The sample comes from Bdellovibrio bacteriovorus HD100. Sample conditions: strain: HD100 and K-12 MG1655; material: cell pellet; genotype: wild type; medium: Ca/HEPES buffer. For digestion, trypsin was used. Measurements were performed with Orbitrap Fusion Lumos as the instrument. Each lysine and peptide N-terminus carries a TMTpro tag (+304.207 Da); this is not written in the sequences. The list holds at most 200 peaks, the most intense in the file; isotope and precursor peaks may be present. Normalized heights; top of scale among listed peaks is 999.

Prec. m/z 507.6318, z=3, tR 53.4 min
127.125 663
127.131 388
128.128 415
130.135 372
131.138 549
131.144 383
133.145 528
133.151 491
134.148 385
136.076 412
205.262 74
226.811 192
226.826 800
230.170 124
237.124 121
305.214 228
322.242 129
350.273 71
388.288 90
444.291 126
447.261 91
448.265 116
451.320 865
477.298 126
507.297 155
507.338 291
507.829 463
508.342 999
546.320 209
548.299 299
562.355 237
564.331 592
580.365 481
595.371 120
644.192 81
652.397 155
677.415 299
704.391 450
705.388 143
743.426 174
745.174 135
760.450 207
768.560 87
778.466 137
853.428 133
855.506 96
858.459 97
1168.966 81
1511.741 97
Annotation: 127.125: reporter ion, 127.131: reporter ion, 128.128: reporter ion, 130.135: reporter ion, 131.138: reporter ion, 131.144: reporter ion, 133.145: reporter ion, 133.151: reporter ion, 134.148: reporter ion, 136.076: imm. Y, 305.214: intact tag, 451.320: y1, 477.298: b2, 546.320: b3-18, 562.355: y2-18, 564.331: b3, 580.365: y2, 677.415: b4, 743.426: y3, 760.450: b5-18, 778.466: b5
Best match: TASLTYEK
Chance of being right: 0.99
Mods: only the fixed ones
Elemental formula: C56[13C]14H115N11[15N]4O21
Calculated monoisotopic mass: 1519.8743 Da
Precursor error: -0.5 ppm
Intensity explained: 58%
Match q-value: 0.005
Order not fixed by the main ion series: T1-A2